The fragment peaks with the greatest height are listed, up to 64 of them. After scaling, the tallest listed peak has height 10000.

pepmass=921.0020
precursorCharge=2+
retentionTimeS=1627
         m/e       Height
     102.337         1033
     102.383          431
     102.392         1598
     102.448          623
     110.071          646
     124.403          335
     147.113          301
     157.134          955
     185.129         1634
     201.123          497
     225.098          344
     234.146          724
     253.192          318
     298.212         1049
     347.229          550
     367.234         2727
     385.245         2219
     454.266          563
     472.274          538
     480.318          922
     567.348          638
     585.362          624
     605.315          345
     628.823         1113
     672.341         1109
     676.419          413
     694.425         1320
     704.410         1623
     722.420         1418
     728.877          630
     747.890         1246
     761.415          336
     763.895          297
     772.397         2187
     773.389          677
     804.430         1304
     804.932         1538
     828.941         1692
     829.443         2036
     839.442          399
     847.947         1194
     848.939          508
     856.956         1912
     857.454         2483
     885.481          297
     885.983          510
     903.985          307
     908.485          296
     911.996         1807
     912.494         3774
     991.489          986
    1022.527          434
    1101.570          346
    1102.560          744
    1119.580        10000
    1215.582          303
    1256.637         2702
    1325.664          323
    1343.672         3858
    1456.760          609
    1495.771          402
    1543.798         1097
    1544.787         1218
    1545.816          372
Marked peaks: 147.113 = y1, 234.146 = y2, 347.229 = y3, 605.315 = y5, 761.415 = y6, 908.485 = y7, 1022.527 = y8, 1119.580 = y9, 1256.637 = y10, 628.823 = y10²⁺, 1343.672 = y11, 672.341 = y11²⁺, 1456.760 = y12, 728.877 = y12²⁺, 1543.798 = y13, 772.397 = y13²⁺, 828.941 = y14²⁺, 885.481 = y15²⁺, 185.129 = b2, 298.212 = b3, 385.245 = b4, 585.362 = b6, 722.420 = b7, 747.890 = b13²⁺, 804.430 = b14²⁺, 847.947 = b15²⁺, 1101.570 = y9-H2O, 1102.560 = y9-NH3, 1325.664 = y11-H2O, 367.234 = b4-H2O, 480.318 = b5-H2O, 567.348 = b6-H2O, 704.410 = b7-H2O, 839.442 = b15-NH3²⁺, 157.134 = a2, 694.425 = a7, 911.996 = precursor-H2O²⁺, 912.494 = precursor-NH3²⁺, 201.123 = IS internal, 225.098 = SH internal, 110.071 = imm. H, 804.932 = b14²⁺+i, 829.443 = y14²⁺+i, 885.983 = y15²⁺+i
Potential peptides:
* ALISISHPNFREELSK	99%
Chemical formula: C82H133N23O25
Monoisotopic mass: 1839.9843 Da
Backbone bonds with an ion: 14 of 15
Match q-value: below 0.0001
Order taken from the database: none

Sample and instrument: Species listed for the study: Cellulophaga lytica and Pseudosulfitobacter pseudonitzschiae. Sample details: material: cells from agar colonies; medium: RMAR agar (1.2% agar). The enzyme used for digestion was trypsin. For these measurements the instrument was Orbitrap Exploris 480 and fragmentation was done by HCD.